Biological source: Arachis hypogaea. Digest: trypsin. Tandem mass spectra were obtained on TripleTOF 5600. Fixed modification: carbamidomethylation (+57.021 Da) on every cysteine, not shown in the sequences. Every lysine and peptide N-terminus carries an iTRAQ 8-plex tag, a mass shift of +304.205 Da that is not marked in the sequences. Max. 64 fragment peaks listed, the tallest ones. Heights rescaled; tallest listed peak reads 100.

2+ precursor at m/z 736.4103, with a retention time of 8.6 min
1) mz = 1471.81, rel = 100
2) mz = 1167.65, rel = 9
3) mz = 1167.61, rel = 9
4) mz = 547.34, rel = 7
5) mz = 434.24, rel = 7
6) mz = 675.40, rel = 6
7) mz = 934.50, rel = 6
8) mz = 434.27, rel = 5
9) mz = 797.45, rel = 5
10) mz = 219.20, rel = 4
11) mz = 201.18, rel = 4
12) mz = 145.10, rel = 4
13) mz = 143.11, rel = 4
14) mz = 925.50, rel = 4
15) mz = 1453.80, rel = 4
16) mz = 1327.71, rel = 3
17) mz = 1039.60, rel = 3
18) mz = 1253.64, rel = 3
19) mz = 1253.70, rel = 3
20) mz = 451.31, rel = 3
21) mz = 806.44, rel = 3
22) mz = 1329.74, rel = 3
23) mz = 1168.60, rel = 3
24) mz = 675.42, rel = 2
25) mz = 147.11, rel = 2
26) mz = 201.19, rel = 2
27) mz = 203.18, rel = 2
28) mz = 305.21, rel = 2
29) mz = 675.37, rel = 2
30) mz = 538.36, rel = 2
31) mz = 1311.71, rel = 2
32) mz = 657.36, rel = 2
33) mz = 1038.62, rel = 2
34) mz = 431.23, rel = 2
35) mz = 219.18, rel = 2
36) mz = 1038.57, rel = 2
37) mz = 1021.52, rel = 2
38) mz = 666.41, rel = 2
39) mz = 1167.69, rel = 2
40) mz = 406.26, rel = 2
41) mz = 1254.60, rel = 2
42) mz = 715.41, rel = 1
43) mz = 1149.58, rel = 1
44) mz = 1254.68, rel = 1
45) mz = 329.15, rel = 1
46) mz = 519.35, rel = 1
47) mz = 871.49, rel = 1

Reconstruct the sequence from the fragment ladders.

The neutral mass calculated from the precursor m/z 736.4103 and charge 2+ is 1470.806 Da.

y series, C-terminal end first, starting from the mass of water plus a proton (19.018):
y1 451.31: +432.29 = K(+304.21)
y3 666.41: +215.10 = possibly N + T, or Q + S (order not shown)
y4 797.45: +131.04 = M
y5 925.50: +128.05 = Q
y6 1038.57: +113.07 = L/I
Last y -> MH+ (whole peptide): 433.24 = E with the terminal +304.21

Reading the b ions from the N-terminus, with a proton (1.007) as the start:
b2 547.34: +546.33 = possibly E + L/I, after taking off the terminal +304.21 (order not shown)
b3 675.40: +128.06 = Q
b4 806.44: +131.04 = M
b5 934.50: +128.06 = Q
b6 1021.52: +87.02 = S
Last b -> MH+ - H2O (whole peptide): 432.28 = K(+304.21)

The spectrum is assigned to ELQMQSK, calculated mass 1470.833 Da. Note that the steps do not separate L from I.

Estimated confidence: firm
Fragment assignments: 451.31 y1, 666.41 y3, 797.45 y4, 925.50 y5, 1038.57 y6, 547.34 b2, 675.40 b3, 806.44 b4, 934.50 b5, 1021.52 b6, 406.26 a1, 519.35 a2, 305.21 whole tag